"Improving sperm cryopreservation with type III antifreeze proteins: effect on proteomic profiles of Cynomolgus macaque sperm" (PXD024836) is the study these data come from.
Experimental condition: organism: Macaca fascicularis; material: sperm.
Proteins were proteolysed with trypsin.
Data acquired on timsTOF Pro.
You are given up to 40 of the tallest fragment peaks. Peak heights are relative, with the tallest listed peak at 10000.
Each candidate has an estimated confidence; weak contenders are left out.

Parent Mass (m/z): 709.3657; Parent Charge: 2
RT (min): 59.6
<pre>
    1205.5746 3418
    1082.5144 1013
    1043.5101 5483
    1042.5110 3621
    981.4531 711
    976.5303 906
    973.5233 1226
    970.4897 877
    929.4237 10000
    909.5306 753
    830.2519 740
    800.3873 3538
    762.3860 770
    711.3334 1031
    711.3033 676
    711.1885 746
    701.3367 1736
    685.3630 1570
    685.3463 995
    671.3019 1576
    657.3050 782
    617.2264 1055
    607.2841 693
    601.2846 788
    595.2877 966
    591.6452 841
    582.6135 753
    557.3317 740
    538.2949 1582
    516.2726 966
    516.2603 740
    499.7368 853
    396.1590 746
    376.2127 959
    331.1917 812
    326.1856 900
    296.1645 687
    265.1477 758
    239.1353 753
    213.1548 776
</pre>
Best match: VLYLEDFYVTR
Confidence in the match: very strong
Modified residues: none; Theoretical neutral mass: 1416.7289 Da; Mass error: -8.5 ppm; Matched intensity: 50%; Bonds covered: 7 of 10; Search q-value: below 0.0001; Order taken from the database: V1-L2, V9-R11
Ions assigned: y_4 538.2949, y_5 685.3630, y_6 800.3873, y_7 929.4237, y_8 1042.5110, b_8 1043.5101, y_9 1205.5746